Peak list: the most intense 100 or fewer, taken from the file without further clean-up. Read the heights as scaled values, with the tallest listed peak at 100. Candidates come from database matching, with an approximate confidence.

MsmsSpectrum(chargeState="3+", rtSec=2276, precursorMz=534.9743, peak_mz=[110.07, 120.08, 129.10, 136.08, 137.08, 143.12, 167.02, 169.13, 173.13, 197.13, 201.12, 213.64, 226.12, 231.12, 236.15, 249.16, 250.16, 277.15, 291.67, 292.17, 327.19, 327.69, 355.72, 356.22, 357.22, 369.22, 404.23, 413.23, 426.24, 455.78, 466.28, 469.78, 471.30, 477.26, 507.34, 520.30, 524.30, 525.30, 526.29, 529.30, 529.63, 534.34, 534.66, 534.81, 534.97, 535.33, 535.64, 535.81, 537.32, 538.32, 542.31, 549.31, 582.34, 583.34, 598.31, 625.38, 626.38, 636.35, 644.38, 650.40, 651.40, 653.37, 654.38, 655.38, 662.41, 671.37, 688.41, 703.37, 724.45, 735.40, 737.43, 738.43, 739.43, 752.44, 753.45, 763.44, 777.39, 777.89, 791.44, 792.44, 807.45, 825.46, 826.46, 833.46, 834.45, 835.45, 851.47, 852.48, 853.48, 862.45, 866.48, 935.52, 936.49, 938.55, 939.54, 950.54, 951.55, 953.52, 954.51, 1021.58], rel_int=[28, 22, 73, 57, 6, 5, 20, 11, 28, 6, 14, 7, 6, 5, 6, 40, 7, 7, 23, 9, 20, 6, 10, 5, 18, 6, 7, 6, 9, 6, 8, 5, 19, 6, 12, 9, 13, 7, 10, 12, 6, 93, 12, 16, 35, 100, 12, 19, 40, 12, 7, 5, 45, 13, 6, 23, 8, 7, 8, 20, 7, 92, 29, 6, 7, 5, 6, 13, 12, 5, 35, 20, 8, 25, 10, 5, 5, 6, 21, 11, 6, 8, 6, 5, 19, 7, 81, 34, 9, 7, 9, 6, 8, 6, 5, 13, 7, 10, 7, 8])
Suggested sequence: RLSPQAVNSIAKRY (almost certain)
Mods: none
Backbone bonds with an ion: 8 of 13
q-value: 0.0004
Observed mass: 1601.901 Da
Order taken from the database: R1-S3, P4-Q5, K12-Y14
Annotated peaks: 466.28 is y3, 537.32 is y4, 650.40 is y5, 737.43 is y6, 369.22 is y6 2+, 851.47 is y7, 426.24 is y7 2+, 950.54 is y8, 1021.58 is y9, 357.22 is b3, 582.34 is b5, 291.67 is b5 2+, 653.37 is b6, 327.19 is b6 2+, 752.44 is b7, 866.48 is b8, 953.52 is b9, 477.26 is b9 2+, 833.46 is y7-H2O, 834.45 is y7-NH3, 636.35 is b6-NH3, 935.52 is b9-H2O, 936.49 is b9-NH3, 625.38 is a6, 724.45 is a7, 529.30 is prec-NH3 3+, 173.13 is int LS-CO, 201.12 is int LS, 136.08 is imm(Y), 137.08 is imm(Y) isotope, 292.17 is b5 2+ isotope, 327.69 is b6 2+ isotope, 529.63 is prec-NH3 3+ isotope, 538.32 is y4 isotope, 583.34 is b5 isotope, 626.38 is a6 isotope, 651.40 is y5 isotope, 654.38 is b6 isotope, 655.38 is b6 2nd isotope, 738.43 is y6 isotope, 739.43 is y6 2nd isotope, 753.45 is b7 isotope, 835.45 is y7-NH3 isotope, 852.48 is y7 isotope, 853.48 is y7 2nd isotope, 951.55 is y8 isotope

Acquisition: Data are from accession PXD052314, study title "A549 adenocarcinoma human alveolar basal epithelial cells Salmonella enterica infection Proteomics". Species listed for the study: Escherichia coli and Homo sapiens. Keep in mind that nobody digested this sample with a protease before measuring it. Recorded with HCD fragmentation (instrument: Orbitrap Exploris 480).